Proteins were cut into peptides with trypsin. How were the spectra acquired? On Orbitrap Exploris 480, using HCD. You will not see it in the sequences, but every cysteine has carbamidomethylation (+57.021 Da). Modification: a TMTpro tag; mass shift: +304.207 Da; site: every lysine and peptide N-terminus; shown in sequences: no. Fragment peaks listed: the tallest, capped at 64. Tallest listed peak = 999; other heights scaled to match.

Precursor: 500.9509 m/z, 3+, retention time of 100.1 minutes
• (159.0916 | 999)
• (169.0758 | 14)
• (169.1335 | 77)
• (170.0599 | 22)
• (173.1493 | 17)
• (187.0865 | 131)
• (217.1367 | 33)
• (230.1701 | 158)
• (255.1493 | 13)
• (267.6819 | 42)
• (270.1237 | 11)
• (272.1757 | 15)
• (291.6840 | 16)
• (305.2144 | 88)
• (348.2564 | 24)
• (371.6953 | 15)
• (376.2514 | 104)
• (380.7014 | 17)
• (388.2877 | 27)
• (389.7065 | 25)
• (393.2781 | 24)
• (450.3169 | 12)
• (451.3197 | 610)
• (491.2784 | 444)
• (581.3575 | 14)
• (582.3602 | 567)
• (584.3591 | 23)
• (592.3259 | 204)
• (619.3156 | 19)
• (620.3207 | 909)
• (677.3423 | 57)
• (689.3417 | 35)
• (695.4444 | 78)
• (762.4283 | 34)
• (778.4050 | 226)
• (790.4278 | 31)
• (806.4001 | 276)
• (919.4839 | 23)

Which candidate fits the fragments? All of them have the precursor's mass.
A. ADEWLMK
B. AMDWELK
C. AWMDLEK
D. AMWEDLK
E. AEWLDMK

Answer: A (ADEWLMK). Looking at matched b and y ions, we get 9 for A, 2 for B, 2 for C, 2 for D and 5 for E.

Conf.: confident
Fragment assignments: 451.3197 y1, 582.3602 y2, 291.6840 y2++, 695.4444 y3, 376.2514 b1, 491.2784 b2, 620.3207 b3, 806.4001 b4, 919.4839 b5, 348.2564 a1, 592.3259 a3, 778.4050 a4, 159.0916 imm(W), 305.2144 tag ion